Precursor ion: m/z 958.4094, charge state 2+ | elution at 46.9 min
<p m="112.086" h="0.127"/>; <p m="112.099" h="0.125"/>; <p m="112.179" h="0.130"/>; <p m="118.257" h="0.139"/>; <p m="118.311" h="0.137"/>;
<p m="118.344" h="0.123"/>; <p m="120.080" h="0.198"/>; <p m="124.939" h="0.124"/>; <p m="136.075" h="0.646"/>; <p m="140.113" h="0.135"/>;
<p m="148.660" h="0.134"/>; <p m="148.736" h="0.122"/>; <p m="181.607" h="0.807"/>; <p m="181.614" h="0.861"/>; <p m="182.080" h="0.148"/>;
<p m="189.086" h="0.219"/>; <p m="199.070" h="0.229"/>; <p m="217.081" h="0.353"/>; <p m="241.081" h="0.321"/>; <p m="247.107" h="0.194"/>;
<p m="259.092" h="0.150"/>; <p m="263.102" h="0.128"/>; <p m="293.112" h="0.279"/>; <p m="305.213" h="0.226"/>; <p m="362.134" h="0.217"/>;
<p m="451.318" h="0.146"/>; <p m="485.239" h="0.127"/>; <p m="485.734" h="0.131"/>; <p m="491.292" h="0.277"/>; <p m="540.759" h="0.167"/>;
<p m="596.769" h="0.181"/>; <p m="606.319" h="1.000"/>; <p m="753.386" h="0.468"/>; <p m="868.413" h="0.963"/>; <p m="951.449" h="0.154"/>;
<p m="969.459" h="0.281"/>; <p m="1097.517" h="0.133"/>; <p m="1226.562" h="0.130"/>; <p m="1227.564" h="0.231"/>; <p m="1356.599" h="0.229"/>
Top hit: [TMTpro]-WDFDTQEEYSEY [99%]
PTMs: a TMTpro tag on the N-terminus; Elemental formula: C81[13C]7H115N15[15N]2O31; Calculated mass: 1914.8120 Da; Mass error: -4.1 ppm; Cleavages seen: 8 of 11; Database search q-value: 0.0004; Species: Homo sapiens; Specificity: one end was not made by the enzyme; Residues the ladder does not order: E8-E11
Labelled peaks: 120.080 -> immonium F | 136.075 -> immonium Y | 182.080 -> y1 | 189.086 -> int DT-CO | 199.070 -> int DT-H2O | 217.081 -> int DT | 241.081 -> int EE-H2O | 259.092 -> int EE | 263.102 -> int DF | 293.112 -> y2-H2O | 305.213 -> whole tag | 491.292 -> b1 | 606.319 -> b2 | 753.386 -> b3 | 868.413 -> b4 | 951.449 -> b5-H2O | 969.459 -> b5 | 1097.517 -> b6 | 1226.562 -> b7

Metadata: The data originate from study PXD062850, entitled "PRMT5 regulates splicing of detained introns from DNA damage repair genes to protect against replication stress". The sample comes from Homo sapiens. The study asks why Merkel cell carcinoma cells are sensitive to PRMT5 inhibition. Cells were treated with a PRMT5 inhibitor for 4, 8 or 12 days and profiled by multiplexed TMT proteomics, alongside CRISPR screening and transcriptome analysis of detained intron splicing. The sample: material: Merkel cell carcinoma cells. Digestion protease: trypsin. Tandem mass spectra were obtained on Orbitrap Eclipse by means of HCD fragmentation.